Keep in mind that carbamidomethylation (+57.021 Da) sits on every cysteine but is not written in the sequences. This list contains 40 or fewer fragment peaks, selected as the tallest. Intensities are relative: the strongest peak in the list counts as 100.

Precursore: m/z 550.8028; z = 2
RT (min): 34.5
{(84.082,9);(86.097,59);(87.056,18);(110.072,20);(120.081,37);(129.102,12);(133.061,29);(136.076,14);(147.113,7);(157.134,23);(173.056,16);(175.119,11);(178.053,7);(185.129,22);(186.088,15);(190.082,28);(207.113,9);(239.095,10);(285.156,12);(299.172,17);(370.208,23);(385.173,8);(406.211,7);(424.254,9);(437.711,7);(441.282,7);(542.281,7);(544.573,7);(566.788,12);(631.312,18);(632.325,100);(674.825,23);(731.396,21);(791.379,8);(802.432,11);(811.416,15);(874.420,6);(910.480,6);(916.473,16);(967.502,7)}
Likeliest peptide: LANAVPSAETK [very high, 99%]
Molecular formula: C47H81N13O17; Theoretical neutral mass: 1099.5873 Da; Error: +3.4 ppm; Bonds covered: 5 of 10; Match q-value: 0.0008; Taxon: Pristionchus pacificus; Neutral mass: 1099.591 Da
Matched peaks:
147.11  y1
632.33  y6
731.40  y7
802.43  y8
916.47  y9
185.13  b2
299.17  b3
370.21  b4
129.10  y1-H2O
157.13  a2
186.09  int. AN
285.16  int. NAV
385.17  int. PSAE
84.08  immonium K-NH3
86.10  immonium L/I
87.06  immonium N

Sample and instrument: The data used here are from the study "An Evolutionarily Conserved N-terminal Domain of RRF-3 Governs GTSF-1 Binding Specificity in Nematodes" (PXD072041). The study covers Caenorhabditis briggsae and Pristionchus pacificus. Recorded for this sample: material: whole animals (gravid adults); genotype: wild type; treatment: IgG control (rabbit IgG); time: adult; extract: immunoprecipitation. Digestion: trypsin. MS/MS on Q Exactive Plus, fragmentation by HCD.